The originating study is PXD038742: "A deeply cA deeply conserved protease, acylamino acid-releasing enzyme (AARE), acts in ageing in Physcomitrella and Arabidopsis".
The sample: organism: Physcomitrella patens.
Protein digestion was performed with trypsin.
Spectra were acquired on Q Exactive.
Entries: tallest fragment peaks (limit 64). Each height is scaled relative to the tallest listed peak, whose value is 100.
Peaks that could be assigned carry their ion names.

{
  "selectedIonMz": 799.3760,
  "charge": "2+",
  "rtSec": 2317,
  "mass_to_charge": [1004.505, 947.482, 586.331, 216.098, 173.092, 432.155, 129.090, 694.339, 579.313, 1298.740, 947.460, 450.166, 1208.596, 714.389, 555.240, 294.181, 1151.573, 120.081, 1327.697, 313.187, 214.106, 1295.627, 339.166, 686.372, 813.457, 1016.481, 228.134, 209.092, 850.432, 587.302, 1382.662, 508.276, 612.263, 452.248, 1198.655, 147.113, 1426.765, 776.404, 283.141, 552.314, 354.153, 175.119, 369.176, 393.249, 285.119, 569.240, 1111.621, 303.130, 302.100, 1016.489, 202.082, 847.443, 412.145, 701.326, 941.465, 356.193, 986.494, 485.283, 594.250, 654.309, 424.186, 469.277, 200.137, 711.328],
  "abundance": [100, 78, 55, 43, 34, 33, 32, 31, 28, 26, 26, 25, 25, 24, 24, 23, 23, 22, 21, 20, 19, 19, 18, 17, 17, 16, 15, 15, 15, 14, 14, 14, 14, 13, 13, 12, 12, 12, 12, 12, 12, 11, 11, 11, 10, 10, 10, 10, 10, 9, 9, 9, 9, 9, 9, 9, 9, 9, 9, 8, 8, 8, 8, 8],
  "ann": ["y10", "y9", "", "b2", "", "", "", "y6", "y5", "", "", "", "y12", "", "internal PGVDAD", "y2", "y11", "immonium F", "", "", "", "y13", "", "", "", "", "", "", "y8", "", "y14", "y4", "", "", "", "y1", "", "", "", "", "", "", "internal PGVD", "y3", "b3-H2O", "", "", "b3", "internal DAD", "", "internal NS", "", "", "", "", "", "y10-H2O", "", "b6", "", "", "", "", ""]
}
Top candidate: TNSSGFGPGVDADVFK (confident)
PTMs: none | Calculated monoisotopic mass: 1596.7420 Da | Explained intensity: 45% | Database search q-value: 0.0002 | Source protein: Coatomer subunit delta (LOC112277023, A9RMY5) | Protein positions: 208-223 | Neutral mass: 1596.737 Da